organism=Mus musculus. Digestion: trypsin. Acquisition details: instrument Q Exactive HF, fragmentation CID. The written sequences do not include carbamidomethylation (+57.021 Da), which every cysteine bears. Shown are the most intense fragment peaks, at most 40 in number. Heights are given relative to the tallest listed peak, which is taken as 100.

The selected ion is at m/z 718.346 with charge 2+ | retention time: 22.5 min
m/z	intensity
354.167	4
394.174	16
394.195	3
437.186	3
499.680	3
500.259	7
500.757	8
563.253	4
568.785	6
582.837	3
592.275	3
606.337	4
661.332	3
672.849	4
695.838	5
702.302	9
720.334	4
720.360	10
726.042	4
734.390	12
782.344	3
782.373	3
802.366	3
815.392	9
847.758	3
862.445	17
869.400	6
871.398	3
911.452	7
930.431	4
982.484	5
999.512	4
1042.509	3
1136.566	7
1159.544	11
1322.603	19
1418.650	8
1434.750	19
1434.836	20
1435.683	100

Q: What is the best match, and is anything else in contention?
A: LYCHQLNICSK
Match confidence: 99%

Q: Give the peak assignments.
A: 394.174 is y3; 437.186 is b3; 500.259 is y8^2+; 500.757 is y8^2+ iso1; 702.302 is b5; 734.390 is y6; 815.392 is b6; 862.445 is y7; 982.484 is y8-NH3; 999.512 is y8; 1042.509 is b8; 1159.544 is y9; 1322.603 is y10; 1435.683 is precursor